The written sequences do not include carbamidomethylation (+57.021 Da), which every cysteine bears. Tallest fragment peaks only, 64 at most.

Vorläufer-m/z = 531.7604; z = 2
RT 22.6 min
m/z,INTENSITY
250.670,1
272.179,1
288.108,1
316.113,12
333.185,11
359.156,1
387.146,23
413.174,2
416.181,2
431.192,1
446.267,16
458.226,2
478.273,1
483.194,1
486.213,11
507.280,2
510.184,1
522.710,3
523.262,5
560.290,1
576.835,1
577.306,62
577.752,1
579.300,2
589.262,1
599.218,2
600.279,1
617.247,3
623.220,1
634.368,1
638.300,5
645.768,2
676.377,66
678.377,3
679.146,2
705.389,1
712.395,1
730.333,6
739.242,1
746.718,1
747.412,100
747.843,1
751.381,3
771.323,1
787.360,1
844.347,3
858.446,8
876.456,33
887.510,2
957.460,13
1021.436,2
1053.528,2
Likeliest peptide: DAEAVMLGTR 99%
Chemical formula: C43H75N13O16S
Mass error: -10.6 ppm
Share of listed intensity explained: 82%
Cleavages seen: 7 of 9
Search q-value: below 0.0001
Taxon: Periconia digitata
Observed mass: 1061.506 Da
Residues whose order the peaks leave open: D1-A2, T9-R10
Assignments: 316.113 b3, 333.185 y3, 387.146 b4, 431.192 internal EAVM, 446.267 y4, 486.213 b5, 560.290 y5-NH3, 577.306 y5, 589.262 a6, 617.247 b6, 676.377 y6, 730.333 b7, 747.412 y7, 787.360 b8, 858.446 y8-H2O, 876.456 y8

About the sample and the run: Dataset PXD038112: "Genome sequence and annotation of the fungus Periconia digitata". Species of origin: Periconia digitata. Sample conditions: strain: Y3 (CNCM I-4278); material: mycelium. Proteolytic enzyme: trypsin. Analysis was carried out on timsTOF Pro.